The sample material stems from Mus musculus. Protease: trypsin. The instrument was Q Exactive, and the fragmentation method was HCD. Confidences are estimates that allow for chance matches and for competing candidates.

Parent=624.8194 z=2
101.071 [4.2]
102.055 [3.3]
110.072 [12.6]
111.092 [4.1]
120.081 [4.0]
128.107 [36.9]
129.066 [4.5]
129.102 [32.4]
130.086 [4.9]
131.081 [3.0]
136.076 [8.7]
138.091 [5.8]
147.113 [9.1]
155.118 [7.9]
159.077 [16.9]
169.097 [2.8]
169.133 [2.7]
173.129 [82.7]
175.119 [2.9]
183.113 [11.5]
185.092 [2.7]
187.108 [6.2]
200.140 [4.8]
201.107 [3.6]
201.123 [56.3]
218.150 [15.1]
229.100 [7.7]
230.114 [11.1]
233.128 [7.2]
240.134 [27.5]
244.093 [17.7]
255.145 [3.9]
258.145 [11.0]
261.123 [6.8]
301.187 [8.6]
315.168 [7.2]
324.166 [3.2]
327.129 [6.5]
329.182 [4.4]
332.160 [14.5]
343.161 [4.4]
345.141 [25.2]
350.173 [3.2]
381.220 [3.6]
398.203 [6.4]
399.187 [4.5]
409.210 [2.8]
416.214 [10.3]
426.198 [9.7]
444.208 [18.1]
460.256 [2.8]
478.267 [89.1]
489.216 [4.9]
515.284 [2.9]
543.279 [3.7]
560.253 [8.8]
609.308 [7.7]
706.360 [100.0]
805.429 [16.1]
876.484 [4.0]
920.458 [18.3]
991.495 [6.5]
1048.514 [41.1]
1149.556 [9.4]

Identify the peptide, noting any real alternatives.
- VTGADVPMPYAK (0.99)

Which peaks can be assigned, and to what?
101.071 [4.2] GA-CO internal
102.055 [3.3] ?
110.072 [12.6] ?
111.092 [4.1] ?
120.081 [4.0] ?
128.107 [36.9] ?
129.066 [4.5] GA internal
129.102 [32.4] y1-H2O
130.086 [4.9] y1-NH3
131.081 [3.0] TG-CO internal
136.076 [8.7] imm Y
138.091 [5.8] ?
147.113 [9.1] y1
155.118 [7.9] ?
159.077 [16.9] TG internal
169.097 [2.8] ?
169.133 [2.7] ?
173.129 [82.7] a2
175.119 [2.9] ?
183.113 [11.5] b2-H2O
185.092 [2.7] ?
187.108 [6.2] ?
200.140 [4.8] y2-H2O
201.107 [3.6] PM-CO internal
201.123 [56.3] b2
218.150 [15.1] y2
229.100 [7.7] PM internal
230.114 [11.1] TGA internal
233.128 [7.2] PY-CO internal
240.134 [27.5] b3-H2O
244.093 [17.7] GAD internal
255.145 [3.9] ?
258.145 [11.0] b3
261.123 [6.8] PY internal
301.187 [8.6] a4
315.168 [7.2] ?
324.166 [3.2] ?
327.129 [6.5] ?
329.182 [4.4] b4
332.160 [14.5] PYA internal
343.161 [4.4] GADV internal
345.141 [25.2] TGAD internal
350.173 [3.2] ?
381.220 [3.6] ?
398.203 [6.4] ?
399.187 [4.5] ?
409.210 [2.8] ?
416.214 [10.3] a5
426.198 [9.7] b5-H2O
444.208 [18.1] b5
460.256 [2.8] y4-H2O
478.267 [89.1] y4
489.216 [4.9] PMPY internal
515.284 [2.9] a6
543.279 [3.7] b6
560.253 [8.8] PMPYA internal
609.308 [7.7] y5
706.360 [100.0] y6
805.429 [16.1] y7
876.484 [4.0] ?
920.458 [18.3] y8
991.495 [6.5] y9
1048.514 [41.1] y10
1149.556 [9.4] y11

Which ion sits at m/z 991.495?
It is y9 at m/z 991.495: the last 9 residues (ADVPMPYAK), charge 1+.